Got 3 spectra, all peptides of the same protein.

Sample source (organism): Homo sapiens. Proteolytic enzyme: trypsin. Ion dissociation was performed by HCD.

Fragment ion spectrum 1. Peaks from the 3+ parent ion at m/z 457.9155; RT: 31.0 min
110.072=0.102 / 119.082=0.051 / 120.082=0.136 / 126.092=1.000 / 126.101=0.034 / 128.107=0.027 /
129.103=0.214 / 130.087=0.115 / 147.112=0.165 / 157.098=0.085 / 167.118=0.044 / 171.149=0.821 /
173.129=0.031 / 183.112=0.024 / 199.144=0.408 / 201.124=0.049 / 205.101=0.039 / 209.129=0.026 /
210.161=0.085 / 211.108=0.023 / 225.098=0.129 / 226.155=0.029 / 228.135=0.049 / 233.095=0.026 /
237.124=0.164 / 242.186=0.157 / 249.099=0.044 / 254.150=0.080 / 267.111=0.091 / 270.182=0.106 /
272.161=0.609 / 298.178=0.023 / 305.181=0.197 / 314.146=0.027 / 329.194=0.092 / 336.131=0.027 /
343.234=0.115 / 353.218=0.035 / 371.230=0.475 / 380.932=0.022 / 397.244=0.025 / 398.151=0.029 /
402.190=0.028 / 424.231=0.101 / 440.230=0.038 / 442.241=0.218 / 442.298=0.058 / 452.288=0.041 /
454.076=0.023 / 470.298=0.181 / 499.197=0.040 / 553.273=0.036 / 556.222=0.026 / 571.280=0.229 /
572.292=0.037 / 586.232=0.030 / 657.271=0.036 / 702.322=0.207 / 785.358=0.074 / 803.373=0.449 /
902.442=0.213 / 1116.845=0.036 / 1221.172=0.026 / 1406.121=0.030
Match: [Acetyl]-TKVVVTMEHSAK, probability 99%
Peak annotations:
110.072,H immonium
129.103,y1-H2O
130.087,y1-NH3
147.112,y1
171.149,internal-VV-CO
199.144,internal-VV
201.124,y2-NH3
205.101,internal-TM-CO
225.098,internal-HS
233.095,internal-TM
249.099,internal-EH-H2O
254.150,b2-H2O
267.111,internal-EH
272.161,b2
305.181,y3
343.234,a3
353.218,b3-H2O
371.230,b3
398.151,internal-MEH
402.190,y7(2+)
424.231,y4-H2O
442.241,y4
452.288,b4-H2O
470.298,b4
499.197,internal-TMEH
553.273,y5-H2O
571.280,y5
702.322,y6
785.358,y7-H2O
803.373,y7
902.442,y8

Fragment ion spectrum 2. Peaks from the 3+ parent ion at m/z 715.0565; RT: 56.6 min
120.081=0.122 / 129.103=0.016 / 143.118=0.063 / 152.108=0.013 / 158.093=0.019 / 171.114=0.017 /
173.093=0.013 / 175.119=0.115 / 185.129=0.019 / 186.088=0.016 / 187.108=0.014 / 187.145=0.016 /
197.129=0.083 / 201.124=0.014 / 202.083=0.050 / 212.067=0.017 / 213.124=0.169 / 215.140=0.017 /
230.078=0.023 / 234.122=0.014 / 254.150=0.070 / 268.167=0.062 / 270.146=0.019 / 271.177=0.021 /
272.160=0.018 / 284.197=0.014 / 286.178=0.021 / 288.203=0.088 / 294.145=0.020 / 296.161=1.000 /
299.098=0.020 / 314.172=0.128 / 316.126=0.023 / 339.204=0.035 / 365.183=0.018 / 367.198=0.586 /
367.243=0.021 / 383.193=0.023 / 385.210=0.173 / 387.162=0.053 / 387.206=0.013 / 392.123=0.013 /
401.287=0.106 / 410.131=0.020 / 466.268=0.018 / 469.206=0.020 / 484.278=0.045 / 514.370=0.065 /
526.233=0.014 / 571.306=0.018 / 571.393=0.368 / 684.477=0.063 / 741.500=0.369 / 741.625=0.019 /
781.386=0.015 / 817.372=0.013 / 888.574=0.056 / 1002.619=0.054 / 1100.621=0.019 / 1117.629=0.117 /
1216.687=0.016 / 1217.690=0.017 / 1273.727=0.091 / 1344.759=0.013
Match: [Acetyl]-GLTAVSNNAGVDNFGLGLLLR, probability 99%
Peak annotations:
120.081,F immonium
143.118,internal-AV-CO
158.093,y1-NH3
171.114,internal-AV
173.093,internal-TA
175.119,y1
185.129,a2
186.088,internal-NA
187.108,internal-VS
187.145,internal-LT-CO
197.129,internal-LT-H2O
202.083,internal-SN
213.124,b2
215.140,internal-LT
230.078,internal-DN
254.150,internal-TAV-H2O
271.177,y2-NH3
272.160,internal-TAV
284.197,internal-LGL
286.178,a3
288.203,y2
296.161,b3-H2O
314.172,b3
316.126,internal-SNN
367.198,b4-H2O
385.210,b4
387.162,internal-SNNA
401.287,y3
466.268,b5-H2O
484.278,b5
514.370,y4
571.306,b6
571.393,y5
684.477,y6
741.500,y7
781.386,b8-H2O
888.574,y8
1002.619,y9
1100.621,y10-NH3
1117.629,y10
1273.727,y12
1344.759,y13

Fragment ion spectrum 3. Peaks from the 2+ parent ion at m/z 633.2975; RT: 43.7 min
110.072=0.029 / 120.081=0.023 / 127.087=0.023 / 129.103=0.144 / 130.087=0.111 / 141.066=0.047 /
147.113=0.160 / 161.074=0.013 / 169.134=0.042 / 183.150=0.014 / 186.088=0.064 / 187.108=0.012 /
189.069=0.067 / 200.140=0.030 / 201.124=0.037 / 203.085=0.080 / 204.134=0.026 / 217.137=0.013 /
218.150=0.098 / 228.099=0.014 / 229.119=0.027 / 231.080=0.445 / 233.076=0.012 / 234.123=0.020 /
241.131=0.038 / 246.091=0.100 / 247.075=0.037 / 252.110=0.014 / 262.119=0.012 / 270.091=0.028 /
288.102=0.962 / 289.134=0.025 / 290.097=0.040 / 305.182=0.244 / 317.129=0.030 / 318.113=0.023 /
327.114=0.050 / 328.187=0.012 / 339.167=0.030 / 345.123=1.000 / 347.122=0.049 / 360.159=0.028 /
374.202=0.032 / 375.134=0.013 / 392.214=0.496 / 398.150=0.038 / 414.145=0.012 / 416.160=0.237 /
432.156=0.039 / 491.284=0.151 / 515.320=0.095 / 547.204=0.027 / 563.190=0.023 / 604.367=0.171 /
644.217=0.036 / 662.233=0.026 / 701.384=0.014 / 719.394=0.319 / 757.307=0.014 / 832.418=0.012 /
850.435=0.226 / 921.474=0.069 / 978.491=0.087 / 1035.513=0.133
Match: [Acetyl]-GMGGAMDLVSSAK, probability 99%
Peak annotations:
129.103,y1-H2O
130.087,y1-NH3
147.113,y1
161.074,internal-MG-CO
186.088,internal-GGA
187.108,internal-VS
189.069,internal-MG
200.140,y2-H2O
201.124,y2-NH3
203.085,a2
218.150,y2
229.119,internal-DL
231.080,b2
246.091,internal-MGG
247.075,internal-MD
270.091,b3-H2O
288.102,b3
305.182,y3
317.129,a4
318.113,internal-AMD
327.114,b4-H2O
328.187,internal-DLV
345.123,b4
360.159,internal-MDL
374.202,y4-H2O
375.134,internal-GAMD
392.214,y4
398.150,b5-H2O
416.160,b5
491.284,y5
547.204,b6
604.367,y6
644.217,b7-H2O
662.233,b7
701.384,y7-H2O
719.394,y7
757.307,b8-H2O
832.418,y8-H2O
850.435,y8
921.474,y9
978.491,y10
1035.513,y11

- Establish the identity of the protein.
  Succinyl-CoA:3-ketoacid coenzyme A transferase 1, mitochondrial (OXCT1, P55809).

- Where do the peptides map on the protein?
  GLTAVSNNAGVDNFGLGLLLR (84-104), GMGGAMDLVSSAK (422-434), TKVVVTMEHSAK (435-446).

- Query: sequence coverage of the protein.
  9% of the sequence (46 out of 520 residues).